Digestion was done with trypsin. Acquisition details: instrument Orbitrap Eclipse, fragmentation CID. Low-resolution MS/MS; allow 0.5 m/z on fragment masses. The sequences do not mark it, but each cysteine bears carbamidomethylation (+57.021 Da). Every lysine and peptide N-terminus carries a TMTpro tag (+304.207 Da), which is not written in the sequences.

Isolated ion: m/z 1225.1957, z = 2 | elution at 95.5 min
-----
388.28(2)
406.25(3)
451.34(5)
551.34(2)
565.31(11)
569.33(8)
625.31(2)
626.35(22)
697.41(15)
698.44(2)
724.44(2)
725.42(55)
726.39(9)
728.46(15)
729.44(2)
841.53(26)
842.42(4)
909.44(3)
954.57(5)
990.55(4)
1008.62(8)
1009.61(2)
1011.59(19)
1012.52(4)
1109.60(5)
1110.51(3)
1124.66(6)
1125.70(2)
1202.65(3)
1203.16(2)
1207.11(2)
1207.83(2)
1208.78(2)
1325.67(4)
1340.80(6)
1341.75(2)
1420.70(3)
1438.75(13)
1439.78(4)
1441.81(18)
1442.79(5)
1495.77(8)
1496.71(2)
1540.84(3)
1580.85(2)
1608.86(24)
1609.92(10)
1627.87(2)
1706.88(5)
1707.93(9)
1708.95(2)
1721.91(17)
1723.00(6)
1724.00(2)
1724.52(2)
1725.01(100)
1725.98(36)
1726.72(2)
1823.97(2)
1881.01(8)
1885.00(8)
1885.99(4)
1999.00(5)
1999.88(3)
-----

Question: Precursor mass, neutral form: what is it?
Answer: Mass (neutral) 2448.377 Da, computed as (m/z − 1.00728) × 2.

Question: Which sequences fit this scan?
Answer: TYGVPSVTDTLGILYNK 99%

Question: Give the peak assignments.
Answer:
- 406.25: b(1)
- 451.34: y(1)
- 551.34: b(2)-H2O
- 565.31: y(2)
- 569.33: b(2)
- 626.35: b(3)
- 697.41: a(4)
- 725.42: b(4)
- 726.39: b(4) M+1
- 728.46: y(3)
- 729.44: y(3) M+1
- 841.53: y(4)
- 842.42: y(4) M+1
- 909.44: b(6)
- 954.57: y(5)
- 990.55: b(7)-H2O
- 1008.62: b(7)
- 1009.61: b(7) M+1
- 1011.59: y(6)
- 1012.52: y(6) M+1
- 1109.60: b(8)
- 1110.51: b(8) M+1
- 1124.66: y(7)
- 1125.70: y(7) M+1
- 1208.78: y(8)-NH3
- 1325.67: b(10)
- 1340.80: y(9)
- 1341.75: y(9) M+1
- 1420.70: b(11)-H2O
- 1438.75: b(11)
- 1439.78: b(11) M+1
- 1441.81: y(10)
- 1442.79: y(10) M+1
- 1495.77: b(12)
- 1496.71: b(12) M+1
- 1540.84: y(11)
- 1580.85: a(13)
- 1608.86: b(13)
- 1627.87: y(12)
- 1706.88: y(13)-H2O
- 1707.93: y(13)-NH3
- 1708.95: y(13)-NH3 M+1
- 1721.91: b(14)
- 1723.00: b(14) M+1
- 1725.01: y(13)
- 1725.98: y(13) M+1
- 1881.01: y(15)
- 1885.00: b(15)
- 1885.99: b(15) M+1
- 1999.00: b(16)
- 1999.88: b(16) M+1

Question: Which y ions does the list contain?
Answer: y1, y2, y3, y4, y5, y6, y7, y9, y10, y11, y12, y13 and y15.

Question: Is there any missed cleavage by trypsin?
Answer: Count: 0.